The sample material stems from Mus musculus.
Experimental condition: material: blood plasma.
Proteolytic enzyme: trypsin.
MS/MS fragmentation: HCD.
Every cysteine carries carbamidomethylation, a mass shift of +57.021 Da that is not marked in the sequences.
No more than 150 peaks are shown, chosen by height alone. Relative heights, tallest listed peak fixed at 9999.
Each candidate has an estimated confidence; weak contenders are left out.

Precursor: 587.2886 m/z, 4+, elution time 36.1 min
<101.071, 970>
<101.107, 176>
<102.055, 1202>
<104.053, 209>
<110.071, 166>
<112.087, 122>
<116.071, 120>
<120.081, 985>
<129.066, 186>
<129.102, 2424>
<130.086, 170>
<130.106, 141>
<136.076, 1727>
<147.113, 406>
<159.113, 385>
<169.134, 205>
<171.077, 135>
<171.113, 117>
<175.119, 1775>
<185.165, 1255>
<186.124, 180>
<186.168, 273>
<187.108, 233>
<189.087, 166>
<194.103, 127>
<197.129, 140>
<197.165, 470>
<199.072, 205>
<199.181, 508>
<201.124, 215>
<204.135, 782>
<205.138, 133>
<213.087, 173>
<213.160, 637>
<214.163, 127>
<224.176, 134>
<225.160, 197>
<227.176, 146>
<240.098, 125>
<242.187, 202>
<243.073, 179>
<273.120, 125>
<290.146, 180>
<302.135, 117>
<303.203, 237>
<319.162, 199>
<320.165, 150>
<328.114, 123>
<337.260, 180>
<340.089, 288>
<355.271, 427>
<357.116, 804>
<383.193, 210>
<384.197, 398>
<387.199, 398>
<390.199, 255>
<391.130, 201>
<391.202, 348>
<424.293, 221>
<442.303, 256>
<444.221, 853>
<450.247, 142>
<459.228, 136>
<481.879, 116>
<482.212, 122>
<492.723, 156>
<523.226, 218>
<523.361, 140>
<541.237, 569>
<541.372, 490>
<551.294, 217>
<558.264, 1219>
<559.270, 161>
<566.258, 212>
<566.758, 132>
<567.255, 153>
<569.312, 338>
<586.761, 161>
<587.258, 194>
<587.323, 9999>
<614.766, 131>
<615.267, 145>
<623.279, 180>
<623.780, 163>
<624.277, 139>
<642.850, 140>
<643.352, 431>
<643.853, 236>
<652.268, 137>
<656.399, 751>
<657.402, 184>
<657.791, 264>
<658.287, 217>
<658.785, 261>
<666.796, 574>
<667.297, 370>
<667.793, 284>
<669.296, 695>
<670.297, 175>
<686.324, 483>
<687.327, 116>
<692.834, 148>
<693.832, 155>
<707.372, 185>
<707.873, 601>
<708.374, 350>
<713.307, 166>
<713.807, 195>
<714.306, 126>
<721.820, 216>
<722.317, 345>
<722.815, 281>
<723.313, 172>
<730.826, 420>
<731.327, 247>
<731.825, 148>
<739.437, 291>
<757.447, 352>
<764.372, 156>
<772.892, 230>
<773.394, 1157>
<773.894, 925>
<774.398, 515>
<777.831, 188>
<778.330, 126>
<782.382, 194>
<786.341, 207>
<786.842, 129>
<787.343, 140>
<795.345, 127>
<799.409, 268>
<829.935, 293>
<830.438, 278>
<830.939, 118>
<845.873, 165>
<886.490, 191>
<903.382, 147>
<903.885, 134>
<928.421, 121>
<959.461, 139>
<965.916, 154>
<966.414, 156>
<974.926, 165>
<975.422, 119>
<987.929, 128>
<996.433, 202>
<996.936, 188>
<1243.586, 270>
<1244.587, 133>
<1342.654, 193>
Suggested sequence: unassigned